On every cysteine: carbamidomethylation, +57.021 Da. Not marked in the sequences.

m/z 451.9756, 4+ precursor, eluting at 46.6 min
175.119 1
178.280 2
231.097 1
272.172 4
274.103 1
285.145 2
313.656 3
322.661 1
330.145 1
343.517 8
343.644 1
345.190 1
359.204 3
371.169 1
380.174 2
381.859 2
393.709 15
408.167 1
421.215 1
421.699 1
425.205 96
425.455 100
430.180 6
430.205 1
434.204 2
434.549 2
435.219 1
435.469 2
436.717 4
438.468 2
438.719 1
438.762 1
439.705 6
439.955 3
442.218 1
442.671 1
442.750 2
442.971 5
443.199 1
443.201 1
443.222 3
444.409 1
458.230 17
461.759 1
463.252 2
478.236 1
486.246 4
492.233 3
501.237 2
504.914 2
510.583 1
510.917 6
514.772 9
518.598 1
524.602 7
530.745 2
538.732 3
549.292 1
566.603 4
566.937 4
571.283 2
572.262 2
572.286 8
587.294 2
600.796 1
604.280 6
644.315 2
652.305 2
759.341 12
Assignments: 175.12: y1 +R; 359.20: y3 +PS; 571.28: y5 +PD; 393.71: y7++ +SK; 458.23: y8++ +E; 514.77: y9++ +L; 343.52: y9+++; 572.29: y10++ +D; 381.86: y10+++; 600.80: y11++ +G; 434.55: y12+++ +T; 330.15: b3-H2O; 486.25: b4-H2O; 587.29: b5-H2O; 644.32: b6-H2O; 322.66: b6-H2O++; 759.34: b7-H2O; 380.17: b7-H2O++; 436.72: b8-H2O++; 501.24: b9-H2O++; 274.10: int(TGD); 430.21: int(RTGD)
Best hit: EAFRTGDLESKPDPSR
Conf.: 0.99
Lower-ranked matches: none close
Chemical formula: C76H121N23O28 | Precursor error: -1.0 ppm | Matched intensity: 25% | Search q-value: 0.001 | Protein match: Microtubule cross-linking factor 2 (Mtcl2, E1U8D0) | Neutral mass: 1803.873 Da | Order taken from the database: E1-R4, S10-K11, P12-D13, P14-S15

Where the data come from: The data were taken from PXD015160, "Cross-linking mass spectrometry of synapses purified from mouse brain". In terms of species, the sample is from Mus musculus. Recorded for this sample: material: hippocampal synaptosomes; treatment: DSSO cross-linking. Peptides were generated by digestion with trypsin. Run on LTQ Orbitrap, fragmented with CID.